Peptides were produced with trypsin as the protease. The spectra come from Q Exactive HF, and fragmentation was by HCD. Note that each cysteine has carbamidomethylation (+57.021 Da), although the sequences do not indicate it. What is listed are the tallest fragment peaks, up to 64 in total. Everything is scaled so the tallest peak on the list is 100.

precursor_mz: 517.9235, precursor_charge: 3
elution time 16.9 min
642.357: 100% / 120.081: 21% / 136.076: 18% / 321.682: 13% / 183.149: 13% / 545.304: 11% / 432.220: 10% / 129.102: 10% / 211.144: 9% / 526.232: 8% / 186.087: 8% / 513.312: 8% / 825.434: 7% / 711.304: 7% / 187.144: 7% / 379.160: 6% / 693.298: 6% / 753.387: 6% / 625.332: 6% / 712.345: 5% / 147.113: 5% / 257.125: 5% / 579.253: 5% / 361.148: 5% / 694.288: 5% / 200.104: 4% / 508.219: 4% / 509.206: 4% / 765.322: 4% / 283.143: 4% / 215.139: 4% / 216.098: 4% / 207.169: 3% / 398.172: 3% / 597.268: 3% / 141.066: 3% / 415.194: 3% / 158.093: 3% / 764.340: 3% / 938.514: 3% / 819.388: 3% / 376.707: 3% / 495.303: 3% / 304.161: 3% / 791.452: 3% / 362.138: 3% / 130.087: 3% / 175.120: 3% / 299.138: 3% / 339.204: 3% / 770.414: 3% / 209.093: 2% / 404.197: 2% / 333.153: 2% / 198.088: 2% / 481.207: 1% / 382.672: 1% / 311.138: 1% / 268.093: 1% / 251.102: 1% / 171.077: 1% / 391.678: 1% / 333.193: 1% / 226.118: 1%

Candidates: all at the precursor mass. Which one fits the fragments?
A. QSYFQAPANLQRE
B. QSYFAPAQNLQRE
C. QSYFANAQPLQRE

C: QSYFANAQPLQRE. Count the b and y ions that match: 7 for A, 8 for B and 12 for C.

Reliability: 0.99
Peak assignments: 120.081 -> immonium F | 136.076 -> immonium Y | 158.093 -> int. AN-CO | 183.149 -> int. PL-CO | 186.087 -> int. AN | 198.088 -> b2-H2O | 200.104 -> int. AQ | 211.144 -> int. PL | 216.098 -> b2 | 226.118 -> int. QP | 251.102 -> int. SY | 257.125 -> int. ANA | 283.143 -> int. YF-CO | 304.161 -> y2 | 311.138 -> int. YF | 321.682 -> y5²⁺ | 333.153 -> int. FAN | 339.204 -> int. QPL | 361.148 -> b3-H2O | 362.138 -> b3-NH3 | 376.707 -> y6-H2O²⁺ | 379.160 -> b3 | 398.172 -> int. SYF | 415.194 -> y3-NH3 | 432.220 -> y3 | 495.303 -> int. PLQR | 508.219 -> b4-H2O | 509.206 -> b4-NH3 | 526.232 -> b4 | 545.304 -> y4 | 579.253 -> b5-H2O | 597.268 -> b5 | 625.332 -> y5-NH3 | 642.357 -> y5 | 693.298 -> b6-H2O | 694.288 -> b6-NH3 | 711.304 -> b6 | 712.345 -> y12²⁺ | 753.387 -> y6-NH3 | 764.340 -> b7-H2O | 765.322 -> b7-NH3 | 770.414 -> y6